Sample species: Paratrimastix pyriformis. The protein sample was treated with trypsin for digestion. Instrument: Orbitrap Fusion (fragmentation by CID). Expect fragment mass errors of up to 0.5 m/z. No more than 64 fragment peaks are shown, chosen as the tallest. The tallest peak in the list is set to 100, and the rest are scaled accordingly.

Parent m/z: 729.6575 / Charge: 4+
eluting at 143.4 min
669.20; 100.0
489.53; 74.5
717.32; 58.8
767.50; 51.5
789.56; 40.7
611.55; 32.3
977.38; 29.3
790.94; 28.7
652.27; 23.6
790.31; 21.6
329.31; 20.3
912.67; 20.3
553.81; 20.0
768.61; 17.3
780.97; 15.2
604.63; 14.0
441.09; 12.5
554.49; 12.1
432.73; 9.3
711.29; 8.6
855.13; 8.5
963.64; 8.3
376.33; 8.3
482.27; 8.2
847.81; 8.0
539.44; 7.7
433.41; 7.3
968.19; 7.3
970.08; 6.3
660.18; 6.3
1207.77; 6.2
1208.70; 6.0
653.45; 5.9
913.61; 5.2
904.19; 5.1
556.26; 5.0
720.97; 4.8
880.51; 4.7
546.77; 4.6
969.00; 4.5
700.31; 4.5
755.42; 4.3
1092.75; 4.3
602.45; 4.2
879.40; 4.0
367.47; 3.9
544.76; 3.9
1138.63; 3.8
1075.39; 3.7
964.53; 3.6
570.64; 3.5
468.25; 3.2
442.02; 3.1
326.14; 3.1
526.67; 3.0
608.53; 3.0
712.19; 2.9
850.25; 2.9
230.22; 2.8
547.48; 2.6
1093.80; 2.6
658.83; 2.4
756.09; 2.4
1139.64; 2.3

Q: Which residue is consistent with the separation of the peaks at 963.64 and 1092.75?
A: Gap 129.11: glutamate (E), residue mass 129.04.

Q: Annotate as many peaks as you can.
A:
376.33 y1 +K(+229.16)
367.47 y2²⁺ +K(+229.16)
441.09 y3²⁺ +F
489.53 y4²⁺ +P
553.81 y5²⁺ +E
611.55 y6²⁺ +D
789.56 y9²⁺ +QID
855.13 y10²⁺ +M
912.67 y11²⁺ +D
977.38 y12²⁺ +E
717.32 y14³⁺ +PV
329.31 b1 +(+229.16)-V
539.44 b3 +PL
767.50 b5 +LD
963.64 b7 +PV
482.27 b7²⁺
1092.75 b8 +E
1207.77 b9 +D
604.63 b9²⁺
790.31 b12²⁺ +MQI
970.08 b15²⁺ +DDE
768.61 b5 13C
964.53 b7 13C
1093.80 b8 13C

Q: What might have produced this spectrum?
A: (+229.16)-VPLLDPVEDMQIDDEPFK(+229.16)K(+229.16) - very strong

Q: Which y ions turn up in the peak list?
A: y1, y2, y3, y4, y5, y6, y9, y10, y11, y12 and y14.

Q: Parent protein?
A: ATP-dependent RNA helicase DOB1 (PAPYR_3393, A0ABQ8UMG4), residues 891 to 909.

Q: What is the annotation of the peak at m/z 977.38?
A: Identity of m/z 977.38: y12²⁺ - the last 12 residues (EDMQIDDEPFKK), charge 2+.

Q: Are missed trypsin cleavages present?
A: The number of missed sites is 1: after K18.